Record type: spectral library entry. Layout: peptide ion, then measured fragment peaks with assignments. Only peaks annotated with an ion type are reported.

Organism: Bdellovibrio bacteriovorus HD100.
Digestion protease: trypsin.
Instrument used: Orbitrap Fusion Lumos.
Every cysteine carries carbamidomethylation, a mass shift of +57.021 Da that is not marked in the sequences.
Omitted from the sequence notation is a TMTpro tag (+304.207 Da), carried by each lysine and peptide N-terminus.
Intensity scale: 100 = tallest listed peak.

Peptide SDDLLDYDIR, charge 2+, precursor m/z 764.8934
(201.123 1) = internal DL-CO
(229.118 1) = internal DL
(271.175 6) = y(2)-NH3+
(279.096 2) = internal DY
(288.202 100) = y(2)+
(305.213 3) = tag ion
(386.202 1) = y(3)-NH3+
(392.245 3) = b(1)+
(394.124 2) = internal DYD
(403.228 3) = y(3)+
(507.272 6) = b(2)+
(549.262 1) = y(4)-NH3+
(566.291 31) = y(4)+
(622.299 20) = b(3)+
(664.294 1) = y(5)-NH3+
(681.318 2) = y(5)+
(735.383 15) = b(4)+
(755.886 1) = precursor-H2O++
(794.401 2) = y(6)+
(820.469 1) = a(5)+
(848.469 6) = b(5)+
(907.485 22) = y(7)+
(963.492 19) = b(6)+
(1022.511 13) = y(8)+
(1126.556 2) = b(7)+
(1137.538 3) = y(9)+
(1223.573 1) = b(8)-H2O+
(1224.575 2) = b(8)-H2O+ iso1
(1241.583 24) = b(8)+
ID confidence: 99%

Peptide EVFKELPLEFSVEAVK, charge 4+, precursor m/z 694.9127
(120.080 43) = immonium F
(305.214 12) = tag ion
(340.185 22) = internal ELP
(451.319 100) = y(1)+
(550.388 25) = y(2)+
(556.851 15) = b(4)++
(621.370 40) = b(5)++
(621.425 19) = y(3)+
(677.913 96) = b(6)++
(750.467 14) = y(4)+
(847.502 31) = b(9)++
(955.547 18) = b(11)-H2O++
(956.047 25) = b(11)-NH3++
ID confidence: 99%

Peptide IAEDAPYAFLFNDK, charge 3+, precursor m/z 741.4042
(120.081 15) = immonium F
(219.113 1) = internal AF
(233.128 12) = internal PY-CO
(233.165 4) = internal FL-CO
(261.123 10) = internal PY
(261.160 3) = internal FL
(305.214 5) = tag ion
(316.113 1) = internal AED
(332.160 17) = internal APY
(390.304 2) = a(1)+
(418.298 8) = b(1)+
(451.319 19) = y(1)+
(479.228 2) = internal PYAF
(489.336 5) = b(2)+
(566.347 17) = y(2)+
(618.378 4) = b(3)+
(662.376 1) = y(3)-H2O+
(663.363 5) = y(3)-NH3+
(680.389 28) = y(3)+
(715.396 1) = b(4)-H2O+
(733.405 33) = b(4)+
(776.448 3) = a(5)+
(786.431 9) = b(5)-H2O+
(804.442 100) = b(5)+
(809.446 1) = y(4)-H2O+
(810.432 6) = y(4)-NH3+
(827.458 26) = y(4)+
(901.497 1) = b(6)+
(923.516 2) = y(5)-NH3+
(940.542 6) = y(5)+
(1036.565 2) = a(7)+
(1064.558 7) = b(7)+
(1070.584 1) = y(6)-NH3+
(1087.612 3) = y(6)+
(1107.605 1) = a(8)+
(1108.603 1) = a(8)+ iso1
(1135.594 12) = b(8)+
(1158.646 1) = y(7)+
(1282.664 3) = b(9)+
(1283.667 3) = b(9)+ iso1
ID confidence: 99%

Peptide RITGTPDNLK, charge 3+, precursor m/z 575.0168
(213.087 8) = internal PD
(305.215 11) = tag ion
(327.130 13) = internal PDN
(417.261 6) = b(5)++
(437.253 5) = y(5)-NH3++
(445.768 10) = y(5)++
(451.320 71) = y(1)+
(461.313 6) = b(1)+
(523.301 100) = b(7)++
(564.401 19) = y(2)+
(569.014 17) = precursor-H2O+++
(580.322 40) = b(8)++
(622.867 14) = y(9)-H2O++
(636.866 11) = b(9)++
(658.420 6) = b(3)-NH3+
(678.448 35) = y(3)+
(805.522 13) = a(5)+
(815.501 6) = b(5)-H2O+
(816.496 26) = b(5)-NH3+
(833.519 17) = b(5)+
(890.536 18) = y(5)+
(1045.594 31) = b(7)+
(1142.614 5) = b(8)-NH3+
(1159.639 24) = b(8)+
(1244.725 18) = y(9)-H2O+
(1272.723 10) = b(9)+
ID confidence: 99%

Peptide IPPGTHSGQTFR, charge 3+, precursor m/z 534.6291
(110.071 94) = immonium H
(225.098 6) = internal HS
(305.215 21) = tag ion
(390.304 21) = a(1)+
(407.702 9) = y(7)-H2O++
(416.708 12) = y(7)++
(418.298 100) = b(1)+
(544.268 18) = y(10)++
(592.792 31) = y(11)++
(608.313 26) = y(5)+
(695.346 61) = y(6)+
(770.472 16) = b(5)+
(814.403 5) = y(7)-H2O+
(832.406 19) = y(7)+
(990.477 13) = y(9)+
(1087.532 13) = y(10)+
(1184.587 23) = y(11)+
ID confidence: 99%

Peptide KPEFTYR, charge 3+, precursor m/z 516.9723
(305.214 15) = tag ion
(321.155 15) = y(2)-NH3+
(338.182 10) = y(2)+
(369.261 45) = b(1)++
(439.229 10) = y(3)+
(482.309 36) = b(3)++
(555.842 29) = b(4)++
(586.297 40) = y(4)+
(606.368 22) = b(5)++
(715.337 5) = y(5)+
(795.365 12) = y(6)-NH3+
(812.392 100) = y(6)+
ID confidence: 99%